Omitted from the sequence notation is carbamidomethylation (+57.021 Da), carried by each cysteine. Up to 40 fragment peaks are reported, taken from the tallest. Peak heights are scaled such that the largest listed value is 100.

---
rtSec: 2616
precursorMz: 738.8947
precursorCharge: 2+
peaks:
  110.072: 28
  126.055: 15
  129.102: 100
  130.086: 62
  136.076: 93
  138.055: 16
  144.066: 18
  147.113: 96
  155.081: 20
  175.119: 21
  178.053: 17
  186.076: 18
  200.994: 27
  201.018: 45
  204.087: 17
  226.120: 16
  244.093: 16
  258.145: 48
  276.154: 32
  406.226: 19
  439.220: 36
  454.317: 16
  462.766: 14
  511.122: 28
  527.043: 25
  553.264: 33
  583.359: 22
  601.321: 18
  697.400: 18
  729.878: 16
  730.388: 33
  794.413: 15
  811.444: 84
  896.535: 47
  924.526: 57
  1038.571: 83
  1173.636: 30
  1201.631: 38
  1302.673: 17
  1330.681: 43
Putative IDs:
1) RLLAENNINYEK	0.99
Elemental formula: C64H105N19O21; Monoisotopic mass: 1475.7732 Da; Precursor mass error: +1.1 ppm; Backbone bonds with an ion: 8 of 11; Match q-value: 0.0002; From protein: Exuperantia SAM-like domain-containing protein (GEV33_010112, A0A8J6L705); Protein's organism: Tenebrio molitor; Precursor neutral mass: 1475.775 Da; Order taken from the database: R1-A4
Identified fragments:
* 129.102 = y1-H2O
* 130.086 = y1-NH3
* 136.076 = immonium Y
* 147.113 = y1
* 244.093 = internal EN
* 258.145 = y2-H2O
* 276.154 = y2
* 406.226 = b7++
* 439.220 = y3
* 454.317 = b4
* 462.766 = b8++
* 553.264 = y4
* 583.359 = b5
* 601.321 = b10++
* 697.400 = b6
* 730.388 = prec-NH3++
* 794.413 = b7-NH3
* 811.444 = b7
* 896.535 = a8
* 924.526 = b8
* 1038.571 = b9
* 1173.636 = a10
* 1201.631 = b10
* 1302.673 = y11-H2O
* 1330.681 = b11

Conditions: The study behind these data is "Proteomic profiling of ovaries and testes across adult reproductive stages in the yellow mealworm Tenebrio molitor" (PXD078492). The specimen is from Tenebrio molitor. The sample: material: ovary; time: 1 days post-eclosion. Digestion was done with trypsin. Instrument = Q Exactive HF; fragmentation = HCD.